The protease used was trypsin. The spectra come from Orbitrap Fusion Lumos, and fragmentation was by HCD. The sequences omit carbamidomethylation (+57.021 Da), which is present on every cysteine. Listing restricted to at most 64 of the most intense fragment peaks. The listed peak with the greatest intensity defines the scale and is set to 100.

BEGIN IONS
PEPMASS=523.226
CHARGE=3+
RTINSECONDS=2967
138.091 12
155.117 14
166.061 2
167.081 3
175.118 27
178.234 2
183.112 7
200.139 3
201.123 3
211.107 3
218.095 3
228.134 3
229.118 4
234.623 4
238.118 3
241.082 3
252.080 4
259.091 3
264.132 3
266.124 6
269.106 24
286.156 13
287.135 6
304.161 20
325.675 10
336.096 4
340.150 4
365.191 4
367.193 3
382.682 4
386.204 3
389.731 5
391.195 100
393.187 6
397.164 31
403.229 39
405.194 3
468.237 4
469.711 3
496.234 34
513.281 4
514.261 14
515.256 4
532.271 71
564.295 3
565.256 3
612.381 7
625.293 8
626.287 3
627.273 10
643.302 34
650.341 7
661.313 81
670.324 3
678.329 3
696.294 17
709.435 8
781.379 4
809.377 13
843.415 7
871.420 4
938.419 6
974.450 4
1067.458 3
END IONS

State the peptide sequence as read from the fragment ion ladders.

From precursor m/z 523.226 and charge 3+, the neutral mass comes to 1566.656 Da.

y ladder (C-terminus first), start = water + proton (19.018):
y1 175.118: +156.100 = R
y2 304.161: +129.043 = E
y3 403.229: +99.068 = V
y4 532.271: +129.042 = E
y5 661.313: +129.042 = E
Last y ion to MH+: 906.35 = a gap, left open

b-ion series, N-terminus onward, starting at 1.007 (a proton):
b2 269.106: +268.099 = possibly H + M (order not shown)
b3 397.164: +128.058 = Q
b4 496.234: +99.070 = V
b5 627.273: +131.039 = M

Joining the ladders at b 627.273 and y 661.313: 280.08 = a gap, left open

So far the sequence reads [268.099]QVM[280.08]EEVER, with masses in place of the unread parts.

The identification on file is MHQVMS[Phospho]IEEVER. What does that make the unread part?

MH accounts for the 268.099 gap (calc. 268.099).
S[Phospho]I accounts for the 280.08 gap (calc. 280.082).
The whole peptide comes to 1566.657 Da, against 1566.656 measured.

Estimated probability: 99%
Peak assignments:
* 175.118 = y1
* 200.139 = int. QV-CO
* 201.123 = int. EV-CO
* 211.107 = int. EV-H2O
* 228.134 = int. QV
* 229.118 = int. EV
* 241.082 = int. EE-H2O
* 259.091 = int. EE
* 266.124 = int. HQ
* 269.106 = b2
* 287.135 = y2-NH3
* 304.161 = y2
* 365.191 = int. HQV
* 386.204 = y3-NH3
* 397.164 = b3
* 403.229 = y3
* 405.194 = b7-H3PO4++
* 468.237 = a4
* 469.711 = b8-H3PO4++
* 496.234 = b4
* 514.261 = y4-H2O
* 532.271 = y4
* 627.273 = b5
* 643.302 = y5-H2O
* 661.313 = y5
* 696.294 = b6-H3PO4
* 809.377 = b7-H3PO4
* 843.415 = y7-H3PO4
* 938.419 = b8-H3PO4
* 974.450 = y8-H3PO4
* 1067.458 = b9-H3PO4